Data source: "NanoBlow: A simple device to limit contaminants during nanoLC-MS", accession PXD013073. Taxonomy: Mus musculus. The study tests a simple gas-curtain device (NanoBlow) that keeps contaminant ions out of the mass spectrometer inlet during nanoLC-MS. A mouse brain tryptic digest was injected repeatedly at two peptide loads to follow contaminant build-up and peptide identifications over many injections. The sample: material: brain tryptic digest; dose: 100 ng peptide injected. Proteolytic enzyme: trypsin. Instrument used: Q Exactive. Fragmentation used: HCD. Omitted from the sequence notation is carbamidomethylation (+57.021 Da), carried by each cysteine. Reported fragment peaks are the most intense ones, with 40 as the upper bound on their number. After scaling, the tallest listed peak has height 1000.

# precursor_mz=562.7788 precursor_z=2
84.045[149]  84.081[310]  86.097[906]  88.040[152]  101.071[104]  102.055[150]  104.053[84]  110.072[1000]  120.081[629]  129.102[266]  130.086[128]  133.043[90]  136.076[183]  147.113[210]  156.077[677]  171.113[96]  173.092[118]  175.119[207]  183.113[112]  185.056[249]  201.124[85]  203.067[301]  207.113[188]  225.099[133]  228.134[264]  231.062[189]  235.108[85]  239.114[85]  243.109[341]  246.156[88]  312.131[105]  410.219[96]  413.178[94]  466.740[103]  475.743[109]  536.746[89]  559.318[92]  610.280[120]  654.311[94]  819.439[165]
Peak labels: y1 +R = 175.119, a1 = 101.071, Imm-Q-NH3 = 84.045, Imm-L/I = 86.097, Imm-D = 88.040, Imm-F = 120.081
Best candidate: QINANFDFR, toss-up; alternatively TVSDNSLSSSK, long shot